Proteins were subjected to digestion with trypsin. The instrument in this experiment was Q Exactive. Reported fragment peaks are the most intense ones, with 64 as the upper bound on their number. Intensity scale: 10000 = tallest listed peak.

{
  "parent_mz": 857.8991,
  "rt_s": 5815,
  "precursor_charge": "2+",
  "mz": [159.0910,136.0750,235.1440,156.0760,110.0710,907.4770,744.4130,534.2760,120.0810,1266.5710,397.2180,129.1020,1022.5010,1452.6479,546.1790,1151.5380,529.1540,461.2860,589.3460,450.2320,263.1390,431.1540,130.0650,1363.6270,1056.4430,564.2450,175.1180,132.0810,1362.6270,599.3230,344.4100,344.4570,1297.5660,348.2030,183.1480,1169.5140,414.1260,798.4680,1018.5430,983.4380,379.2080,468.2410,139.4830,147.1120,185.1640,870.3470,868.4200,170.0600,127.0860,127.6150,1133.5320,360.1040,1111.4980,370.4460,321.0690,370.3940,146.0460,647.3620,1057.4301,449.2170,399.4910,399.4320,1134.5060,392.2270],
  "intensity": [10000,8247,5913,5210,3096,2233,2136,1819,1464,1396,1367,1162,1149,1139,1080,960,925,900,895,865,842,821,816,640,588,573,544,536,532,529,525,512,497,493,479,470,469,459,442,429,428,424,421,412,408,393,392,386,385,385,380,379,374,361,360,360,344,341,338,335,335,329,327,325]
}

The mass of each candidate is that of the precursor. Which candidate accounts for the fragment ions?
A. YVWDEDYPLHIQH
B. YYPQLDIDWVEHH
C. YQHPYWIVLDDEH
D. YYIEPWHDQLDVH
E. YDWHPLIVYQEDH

Answer: A, YVWDEDYPLHIQH. How many b and y ions match? 13 for A, 1 for B, 1 for C, 1 for D and 1 for E.

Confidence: very strong
Labelled peaks: {"156.0760": "y1", "397.2180": "y3", "534.2760": "y4", "647.3620": "y5", "744.4130": "y6", "907.4770": "y7", "1022.5010": "y8", "1151.5380": "y9", "1266.5710": "y10", "1452.6479": "y11", "263.1390": "b2", "449.2170": "b3", "564.2450": "b4", "379.2080": "y3-H2O", "1133.5320": "y9-H2O", "235.1440": "a2", "348.2030": "internal PLH", "360.1040": "internal DED", "431.1540": "internal WDE", "461.2860": "internal PLHI", "546.1790": "internal WDED", "589.3460": "internal PLHIQ", "110.0710": "H immonium", "136.0750": "Y immonium", "159.0910": "W immonium"}